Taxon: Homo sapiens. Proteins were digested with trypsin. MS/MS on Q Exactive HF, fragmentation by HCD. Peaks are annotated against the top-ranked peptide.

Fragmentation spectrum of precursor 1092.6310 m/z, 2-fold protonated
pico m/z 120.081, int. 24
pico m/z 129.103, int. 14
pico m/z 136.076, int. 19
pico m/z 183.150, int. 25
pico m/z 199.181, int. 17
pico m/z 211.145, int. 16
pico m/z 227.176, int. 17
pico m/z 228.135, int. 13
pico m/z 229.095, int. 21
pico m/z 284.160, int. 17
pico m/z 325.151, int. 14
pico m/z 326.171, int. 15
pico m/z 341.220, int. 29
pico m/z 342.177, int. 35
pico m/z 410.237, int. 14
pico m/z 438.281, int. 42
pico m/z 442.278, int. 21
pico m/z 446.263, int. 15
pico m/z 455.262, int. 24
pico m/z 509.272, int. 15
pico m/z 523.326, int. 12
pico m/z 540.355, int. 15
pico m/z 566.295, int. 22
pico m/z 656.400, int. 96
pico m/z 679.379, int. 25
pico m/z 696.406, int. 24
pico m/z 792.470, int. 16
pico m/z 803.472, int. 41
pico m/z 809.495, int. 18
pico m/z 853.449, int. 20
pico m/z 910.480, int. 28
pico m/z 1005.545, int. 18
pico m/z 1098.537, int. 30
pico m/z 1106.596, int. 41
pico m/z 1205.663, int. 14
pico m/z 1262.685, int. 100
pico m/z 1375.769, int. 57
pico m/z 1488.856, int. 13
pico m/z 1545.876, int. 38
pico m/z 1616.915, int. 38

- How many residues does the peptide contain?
  Number of residues: 22.

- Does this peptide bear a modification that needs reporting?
  No, none to report.

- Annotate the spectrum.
  446.263 -> y4, 656.400 -> y6, 803.472 -> y7, 1005.545 -> y9, 1106.596 -> y10, 1205.663 -> y11, 1262.685 -> y12, 1375.769 -> y13, 1488.856 -> y14, 1545.876 -> y15, 1616.915 -> y16, 227.176 -> b2, 341.220 -> b3, 455.262 -> b5, 696.406 -> b8, 809.495 -> b9, 129.103 -> y1-H2O, 679.379 -> b8-NH3, 792.470 -> b9-NH3, 199.181 -> a2, 183.150 -> PI-CO internal, 211.145 -> PI internal, 228.135 -> IN internal, 229.095 -> NGG internal, 326.171 -> PID internal, 342.177 -> INGG internal, 120.081 -> F immonium

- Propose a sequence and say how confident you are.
  * LINGGIAGLIGVTCVFPIDLAK (prob. 99%)

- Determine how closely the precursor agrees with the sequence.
  Computed m/z 1092.6267, giving +4.0 ppm error.

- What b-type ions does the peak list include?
  b2, b3, b5, b8 and b9.

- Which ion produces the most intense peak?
  The identity of the m/z 1262.685 peak is y12: the last 12 residues (GVTCVFPIDLAK), charge 1+.